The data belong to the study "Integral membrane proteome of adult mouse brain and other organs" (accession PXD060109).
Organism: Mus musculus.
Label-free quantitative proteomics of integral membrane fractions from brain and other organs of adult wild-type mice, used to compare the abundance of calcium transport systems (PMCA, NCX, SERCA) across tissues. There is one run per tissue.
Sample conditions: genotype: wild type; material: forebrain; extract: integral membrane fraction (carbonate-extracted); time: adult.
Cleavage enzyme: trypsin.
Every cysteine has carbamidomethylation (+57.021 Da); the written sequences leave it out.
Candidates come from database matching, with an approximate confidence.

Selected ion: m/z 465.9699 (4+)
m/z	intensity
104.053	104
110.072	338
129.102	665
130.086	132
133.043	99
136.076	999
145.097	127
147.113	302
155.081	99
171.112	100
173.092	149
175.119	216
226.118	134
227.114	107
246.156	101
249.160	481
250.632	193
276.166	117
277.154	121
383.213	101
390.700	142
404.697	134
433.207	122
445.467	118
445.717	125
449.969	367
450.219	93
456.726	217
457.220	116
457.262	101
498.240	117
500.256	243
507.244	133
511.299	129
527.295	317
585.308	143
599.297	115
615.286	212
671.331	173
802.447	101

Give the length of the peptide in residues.
15 residues in total.

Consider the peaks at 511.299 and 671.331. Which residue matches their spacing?
The difference is 160.032, which corresponds to cysteine (C) with carbamidomethylation, residue mass 160.031.

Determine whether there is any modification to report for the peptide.
Yes, specifically oxidation on M8.

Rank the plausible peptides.
SRPGLCHM[Oxidation]YKDSHTR
Chance of being right: 0.99

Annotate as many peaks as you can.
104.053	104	immonium M
110.072	338	immonium H
129.102	665	?
130.086	132	?
133.043	99	immonium C(cam)
136.076	999	immonium Y
145.097	127	?
147.113	302	?
155.081	99	?
171.112	100	?
173.092	149	?
175.119	216	y1
226.118	134	?
227.114	107	b2-NH3
246.156	101	?
249.160	481	?
250.632	193	y4++
276.166	117	y2
277.154	121	?
383.213	101	?
390.700	142	?
404.697	134	b7++
433.207	122	?
445.467	118	?
445.717	125	?
449.969	367	prec-CH4SO++++
450.219	93	prec-CH4SO++++ 13C
456.726	217	?
457.220	116	?
457.262	101	?
498.240	117	?
500.256	243	y4
507.244	133	?
511.299	129	b5
527.295	317	?
585.308	143	?
599.297	115	?
615.286	212	y5
671.331	173	b6
802.447	101	?

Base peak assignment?
At m/z 136.076: immonium Y, corresponding to the immonium ion of tyrosine.